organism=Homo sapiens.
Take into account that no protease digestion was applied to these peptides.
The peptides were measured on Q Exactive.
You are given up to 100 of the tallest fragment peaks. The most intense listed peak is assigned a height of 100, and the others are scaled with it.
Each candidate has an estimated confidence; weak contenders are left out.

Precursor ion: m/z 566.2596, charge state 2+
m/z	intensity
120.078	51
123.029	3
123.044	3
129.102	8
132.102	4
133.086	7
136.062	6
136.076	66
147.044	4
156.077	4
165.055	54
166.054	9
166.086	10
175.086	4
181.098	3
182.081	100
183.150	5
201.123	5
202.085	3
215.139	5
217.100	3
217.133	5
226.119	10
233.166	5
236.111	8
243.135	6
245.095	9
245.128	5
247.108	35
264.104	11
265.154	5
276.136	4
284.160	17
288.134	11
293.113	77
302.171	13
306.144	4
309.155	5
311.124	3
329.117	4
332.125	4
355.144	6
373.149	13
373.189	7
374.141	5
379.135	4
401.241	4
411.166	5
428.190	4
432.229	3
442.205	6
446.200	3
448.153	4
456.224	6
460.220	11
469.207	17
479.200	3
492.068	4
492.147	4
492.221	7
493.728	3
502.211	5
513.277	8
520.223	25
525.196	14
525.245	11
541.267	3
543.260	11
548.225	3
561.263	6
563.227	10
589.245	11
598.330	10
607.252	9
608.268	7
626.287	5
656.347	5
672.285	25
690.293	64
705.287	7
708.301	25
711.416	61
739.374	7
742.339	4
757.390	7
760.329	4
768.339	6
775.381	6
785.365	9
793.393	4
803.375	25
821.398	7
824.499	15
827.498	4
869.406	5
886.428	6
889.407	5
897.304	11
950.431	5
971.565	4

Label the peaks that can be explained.
182.081 → y1 +Y
311.124 → y2 +E
245.095 → b2 +M(+15.99)P
373.149 → b3 +Q
520.223 → b4 +F
607.252 → b5 +S
708.301 → b6 +T
950.431 → b8 +IE
293.113 → y2-H2O
869.406 → y7-H2O
181.098 → b2-CH4SO
309.155 → b3-CH4SO
355.144 → b3-H2O
456.224 → b4-CH4SO
502.211 → b4-H2O
543.260 → b5-CH4SO
589.245 → b5-H2O
690.293 → b6-H2O
757.390 → b7-CH4SO
803.375 → b7-H2O
886.428 → b8-CH4SO
217.100 → a2
215.139 → internal-TI
226.119 → internal-PQ
243.135 → internal-IE
276.136 → internal-QF
284.160 → internal-STI-H2O
302.171 → internal-STI
373.189 → internal-PQF
460.220 → internal-PQFS
561.263 → internal-PQFST
120.078 → Imm-F
136.076 → Imm-Y

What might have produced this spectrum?
  M(+15.99)PQFSTIEY (0.99)

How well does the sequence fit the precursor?
m/z (calc) = 566.2550; error = +8.2 ppm.

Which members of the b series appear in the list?
b2, b3, b4, b5, b6 and b8.